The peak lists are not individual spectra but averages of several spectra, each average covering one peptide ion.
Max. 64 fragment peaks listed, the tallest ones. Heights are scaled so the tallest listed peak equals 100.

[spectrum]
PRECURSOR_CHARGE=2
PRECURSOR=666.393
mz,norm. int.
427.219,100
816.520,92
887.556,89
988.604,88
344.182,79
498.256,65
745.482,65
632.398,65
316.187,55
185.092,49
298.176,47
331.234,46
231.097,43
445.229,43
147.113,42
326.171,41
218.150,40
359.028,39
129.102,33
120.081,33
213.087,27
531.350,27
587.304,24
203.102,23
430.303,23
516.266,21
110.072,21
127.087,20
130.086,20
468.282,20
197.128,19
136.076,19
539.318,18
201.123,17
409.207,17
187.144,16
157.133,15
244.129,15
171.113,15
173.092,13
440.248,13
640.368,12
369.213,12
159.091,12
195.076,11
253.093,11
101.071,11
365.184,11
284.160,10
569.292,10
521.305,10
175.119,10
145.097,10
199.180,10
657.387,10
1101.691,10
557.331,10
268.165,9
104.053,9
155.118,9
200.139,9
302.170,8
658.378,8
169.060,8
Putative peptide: (+27.99)-TTLTAAITTVLAK
ID confidence: 90%
Elemental formula: C59H106N14O20; Explained intensity: 71%; Bonds covered: 11 of 12; Stretches of unproven order: T1-T2
Peak assignments: y1 (147.113) | y2 (218.150) | y3 (331.234) | y4 (430.303) | y5 (531.350) | y6 (632.398) | y7 (745.482) | y8 (816.520) | y9 (887.556) | y10 (988.604) | y11 (1101.691) | b2 (231.097) | b3 (344.182) | b4 (445.229) | b5 (516.266) | b6 (587.304) | y1-H2O (129.102) | y1-NH3 (130.086) | y2-H2O (200.139) | y2-NH3 (201.123) | b2-H2O (213.087) | b3-H2O (326.171) | b4-H2O (427.219) | b5-H2O (498.256) | b6-H2O (569.292) | a2 (203.102) | a3 (316.187) | precursor-H2O^2 (657.387) | internal TA-CO (145.097) | internal TA (173.092) | internal TAA (244.129) | internal TTV-H2O (284.160) | internal TTV (302.170)

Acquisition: The sample was sourced from Escherichia coli. Fragmentation was done with HCD.